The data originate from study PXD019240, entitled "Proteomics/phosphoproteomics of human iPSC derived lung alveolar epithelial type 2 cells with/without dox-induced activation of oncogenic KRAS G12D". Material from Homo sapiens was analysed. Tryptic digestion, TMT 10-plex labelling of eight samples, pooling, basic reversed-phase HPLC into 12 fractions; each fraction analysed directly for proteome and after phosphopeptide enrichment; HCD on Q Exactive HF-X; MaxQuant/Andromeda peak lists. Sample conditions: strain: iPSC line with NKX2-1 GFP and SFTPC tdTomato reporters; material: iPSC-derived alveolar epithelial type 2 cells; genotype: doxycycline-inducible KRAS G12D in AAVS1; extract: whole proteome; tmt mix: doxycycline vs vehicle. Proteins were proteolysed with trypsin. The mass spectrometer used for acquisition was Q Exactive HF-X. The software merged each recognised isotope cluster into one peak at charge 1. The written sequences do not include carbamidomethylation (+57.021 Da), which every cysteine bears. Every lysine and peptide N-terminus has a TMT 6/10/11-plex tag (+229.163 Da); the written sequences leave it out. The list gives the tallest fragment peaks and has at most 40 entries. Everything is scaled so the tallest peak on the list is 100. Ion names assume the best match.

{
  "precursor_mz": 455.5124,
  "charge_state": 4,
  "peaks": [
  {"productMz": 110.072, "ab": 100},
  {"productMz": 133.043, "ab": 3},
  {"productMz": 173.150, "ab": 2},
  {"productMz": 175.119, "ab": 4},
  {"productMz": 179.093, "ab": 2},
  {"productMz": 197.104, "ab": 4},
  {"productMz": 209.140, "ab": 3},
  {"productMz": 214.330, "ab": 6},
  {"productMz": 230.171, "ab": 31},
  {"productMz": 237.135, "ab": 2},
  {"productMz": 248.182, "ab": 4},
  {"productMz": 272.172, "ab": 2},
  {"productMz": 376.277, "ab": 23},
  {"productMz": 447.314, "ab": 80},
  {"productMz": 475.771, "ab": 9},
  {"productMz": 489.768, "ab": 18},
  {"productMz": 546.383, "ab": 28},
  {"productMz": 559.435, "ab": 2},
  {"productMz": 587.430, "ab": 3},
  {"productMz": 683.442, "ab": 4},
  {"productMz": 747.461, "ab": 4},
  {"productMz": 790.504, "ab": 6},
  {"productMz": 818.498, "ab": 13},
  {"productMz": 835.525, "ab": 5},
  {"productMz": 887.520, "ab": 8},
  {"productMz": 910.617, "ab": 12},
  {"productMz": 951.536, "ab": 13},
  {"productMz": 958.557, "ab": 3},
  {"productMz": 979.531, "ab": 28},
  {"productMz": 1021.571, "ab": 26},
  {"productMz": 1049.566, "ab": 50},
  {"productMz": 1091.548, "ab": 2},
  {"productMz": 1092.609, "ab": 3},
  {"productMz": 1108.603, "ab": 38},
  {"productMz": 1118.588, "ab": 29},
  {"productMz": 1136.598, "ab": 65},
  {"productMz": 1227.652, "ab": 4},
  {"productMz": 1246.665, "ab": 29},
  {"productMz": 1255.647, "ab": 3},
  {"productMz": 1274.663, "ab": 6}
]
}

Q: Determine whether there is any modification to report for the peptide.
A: No, nothing to report.

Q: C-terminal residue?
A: Lysine (K)

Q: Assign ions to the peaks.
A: 376.277 = y1, 447.314 = y2, 546.383 = y3, 683.442 = y4, 587.430 = b1, 747.461 = b2, 818.498 = b3, 489.768 = b4++, 1049.566 = b5, 1136.598 = b6, 1118.588 = b6-H2O, 1255.647 = b7-H2O, 559.435 = a1, 790.504 = a3, 1021.571 = a5, 1108.603 = a6, 209.140 = HV-CO internal, 237.135 = HV internal, 110.072 = imm(H), 133.043 = imm(C(cam)), 230.171 = intact tag

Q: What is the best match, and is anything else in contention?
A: KCACASHVAK
P(correct): 99%

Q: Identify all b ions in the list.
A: b1, b2, b3, b4, b5 and b6.

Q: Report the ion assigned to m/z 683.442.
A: You are looking at y4 at m/z 683.442, which corresponds to the last 4 residues (HVAK), charge 1+.

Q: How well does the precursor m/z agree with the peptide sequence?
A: By calculation the m/z is 455.5126, which means an error of -0.4 ppm.